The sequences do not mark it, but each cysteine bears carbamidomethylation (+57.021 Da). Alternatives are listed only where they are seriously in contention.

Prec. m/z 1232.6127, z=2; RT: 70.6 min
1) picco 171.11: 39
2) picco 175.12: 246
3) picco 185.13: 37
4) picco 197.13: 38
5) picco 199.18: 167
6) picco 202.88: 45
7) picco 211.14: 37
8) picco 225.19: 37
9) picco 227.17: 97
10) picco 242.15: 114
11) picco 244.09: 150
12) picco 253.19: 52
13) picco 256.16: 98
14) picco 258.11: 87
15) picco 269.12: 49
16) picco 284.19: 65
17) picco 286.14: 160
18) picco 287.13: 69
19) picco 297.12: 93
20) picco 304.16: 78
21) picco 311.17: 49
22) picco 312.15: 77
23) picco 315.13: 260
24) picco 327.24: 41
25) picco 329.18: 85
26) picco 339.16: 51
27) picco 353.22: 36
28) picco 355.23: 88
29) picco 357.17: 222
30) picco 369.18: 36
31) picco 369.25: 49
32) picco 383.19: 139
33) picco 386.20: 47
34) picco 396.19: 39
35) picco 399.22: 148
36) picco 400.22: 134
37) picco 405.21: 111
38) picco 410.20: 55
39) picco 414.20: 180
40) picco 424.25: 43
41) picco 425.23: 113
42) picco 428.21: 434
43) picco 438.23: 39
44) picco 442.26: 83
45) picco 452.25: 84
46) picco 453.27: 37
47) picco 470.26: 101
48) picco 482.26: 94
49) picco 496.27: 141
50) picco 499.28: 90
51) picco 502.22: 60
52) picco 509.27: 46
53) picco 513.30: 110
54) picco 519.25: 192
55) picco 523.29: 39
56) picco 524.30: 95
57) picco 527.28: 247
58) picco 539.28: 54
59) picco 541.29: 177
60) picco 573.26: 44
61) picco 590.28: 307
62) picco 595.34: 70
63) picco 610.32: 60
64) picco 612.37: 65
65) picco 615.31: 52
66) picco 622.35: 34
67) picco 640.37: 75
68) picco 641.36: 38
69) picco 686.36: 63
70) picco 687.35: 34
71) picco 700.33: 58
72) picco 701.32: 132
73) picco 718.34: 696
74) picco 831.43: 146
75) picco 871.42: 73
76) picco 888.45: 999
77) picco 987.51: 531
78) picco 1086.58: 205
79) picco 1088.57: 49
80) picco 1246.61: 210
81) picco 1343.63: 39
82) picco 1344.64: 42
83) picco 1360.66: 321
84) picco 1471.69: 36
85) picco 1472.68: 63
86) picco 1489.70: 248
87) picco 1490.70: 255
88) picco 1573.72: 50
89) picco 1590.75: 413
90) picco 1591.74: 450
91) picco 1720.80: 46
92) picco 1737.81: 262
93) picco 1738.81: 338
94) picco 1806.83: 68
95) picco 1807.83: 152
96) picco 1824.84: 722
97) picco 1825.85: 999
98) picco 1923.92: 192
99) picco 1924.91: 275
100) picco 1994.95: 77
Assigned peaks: 171.11 is internal-LG, 175.12 is y(1)+, 199.18 is a(2)+, 227.17 is b(2)+, 242.15 is internal-IQ, 244.09 is internal-EN, 256.16 is internal-VVG, 258.11 is internal-DAA, 284.19 is b(3)+, 286.14 is internal-LGD, 287.13 is y(2)-NH3+, 304.16 is y(2)+, 315.13 is internal-GDAA, 329.18 is internal-AAVS, 357.17 is internal-LGDA, 369.25 is internal-VVGI, 399.22 is b(4)+, 405.21 is y(3)+, 442.26 is a(5)+, 452.25 is b(5)-H2O+, 470.26 is b(5)+, 502.22 is y(4)-NH3+, 513.30 is a(6)+, 519.25 is y(4)+, 523.29 is b(6)-H2O+, 541.29 is b(6)+, 573.26 is y(5)-NH3+, 590.28 is y(5)+, 612.37 is a(7)+, 622.35 is b(7)-H2O+, 640.37 is b(7)+, 700.33 is y(6)-H2O+, 701.32 is y(6)-NH3+, 718.34 is y(6)+, 831.43 is y(7)+, 871.42 is y(8)-NH3+, 888.45 is y(8)+, 987.51 is y(9)+, 1086.58 is y(10)+, 1246.61 is y(11)+, 1343.63 is y(12)-NH3+, 1344.64 is y(12)-NH3+ iso1, 1360.66 is y(12)+, 1471.69 is y(13)-H2O+, 1472.68 is y(13)-NH3+, 1489.70 is y(13)+, 1490.70 is y(13)+ iso1, 1573.72 is y(14)-NH3+, 1590.75 is y(14)+, 1591.74 is y(14)+ iso1, 1737.81 is y(15)+, 1738.81 is y(15)+ iso1, 1806.83 is y(16)-H2O+, 1807.83 is y(16)-NH3+, 1824.84 is y(16)+, 1825.85 is y(16)+ iso1, 1923.92 is y(17)+, 1924.91 is y(17)+ iso1, 1994.95 is y(18)+
Potential peptides:
#1 LLGDAAVSFTENCVVGIQANTER	99%
Elemental formula: C104H170N30O37S
Calculated mass: 2463.2064 Da
Precursor error: +1.8 ppm
Backbone bonds with an ion: 21 of 22
Observed mass: 2463.211 Da
Residues whose order the peaks leave open: none

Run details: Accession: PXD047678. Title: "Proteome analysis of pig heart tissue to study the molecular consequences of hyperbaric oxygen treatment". Taxon: Sus scrofa domesticus. The study asks whether oxygen availability controls OXPHOS enzyme assembly and activity in subsarcolemmal and interfibrillar cardiac mitochondria. Piglets were ventilated under normobaric (control) or hyperbaric hyperoxic (HBO) conditions for 240 min. This dataset is a full tissue proteome of heart tissue, split into a Triton-insoluble myofilament pellet and a soluble supernatant, used to check for general tissue remodeling. Recorded for this sample: material: heart tissue (left ventricle); treatment: control (normobaric ventilation); extract: Triton X-100 insoluble pellet (myofilaments). enzyme=trypsin. Acquisition details: instrument Q Exactive, fragmentation HCD.